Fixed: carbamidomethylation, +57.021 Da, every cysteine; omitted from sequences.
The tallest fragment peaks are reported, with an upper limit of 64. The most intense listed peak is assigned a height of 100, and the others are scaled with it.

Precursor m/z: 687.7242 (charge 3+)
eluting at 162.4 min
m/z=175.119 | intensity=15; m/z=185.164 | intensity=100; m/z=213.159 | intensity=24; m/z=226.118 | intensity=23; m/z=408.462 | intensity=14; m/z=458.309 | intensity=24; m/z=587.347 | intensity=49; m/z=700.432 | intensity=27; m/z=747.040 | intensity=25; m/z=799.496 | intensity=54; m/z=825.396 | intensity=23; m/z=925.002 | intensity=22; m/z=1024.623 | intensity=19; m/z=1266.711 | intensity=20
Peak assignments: y1 at 175.119; y4 at 458.309; y6 at 700.432; y7 at 799.496; y9 at 1024.623; y12 at 1266.711; y17^2 at 925.002; b2 at 213.159; b5 at 587.347; a2 at 185.164; internal-QP at 226.118
Candidate sequences:
1. LVFLNAHGGQPQVIEIVAR (confidence 90%)
Mods: none; Backbone bonds with an ion: 8 of 18; Precursor neutral mass: 2060.151 Da

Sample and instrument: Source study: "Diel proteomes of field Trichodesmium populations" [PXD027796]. Experimental condition: organism: Trichodesmium; material: colonies of mixed morphology; setting: open ocean surface, subtropical Atlantic; extract: SDS protein extract, tryptic digest. The peptides result from digestion with trypsin. Instrument: Q Exactive HF.